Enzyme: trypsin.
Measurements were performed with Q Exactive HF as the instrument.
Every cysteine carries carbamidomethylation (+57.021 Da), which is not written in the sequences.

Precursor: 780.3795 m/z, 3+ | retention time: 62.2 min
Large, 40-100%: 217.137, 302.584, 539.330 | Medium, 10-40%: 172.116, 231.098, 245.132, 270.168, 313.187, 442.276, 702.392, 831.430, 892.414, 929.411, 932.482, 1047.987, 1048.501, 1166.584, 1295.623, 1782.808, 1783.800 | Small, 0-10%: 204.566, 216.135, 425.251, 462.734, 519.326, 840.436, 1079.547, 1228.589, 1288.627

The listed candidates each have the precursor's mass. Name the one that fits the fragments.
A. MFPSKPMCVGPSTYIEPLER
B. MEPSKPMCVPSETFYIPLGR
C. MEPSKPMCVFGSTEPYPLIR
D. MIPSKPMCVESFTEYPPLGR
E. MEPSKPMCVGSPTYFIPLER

The answer is D, MIPSKPMCVESFTEYPPLGR. b and y ions matched: 0 for A, 1 for B, 0 for C, 12 for D and 0 for E.

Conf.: almost certain, 99%
Ions assigned: 216.135 int. SK, 217.137 a2, 231.098 int. TE, 245.132 b2, 270.168 y5^2+, 313.187 int. PSK, 425.251 y4-NH3, 442.276 y4, 539.330 y5, 702.392 y6, 831.430 y7, 932.482 y8, 1047.987 y18^2+, 1079.547 y9, 1166.584 y10, 1295.623 y11, 1782.808 y15, 1783.800 y15 isotope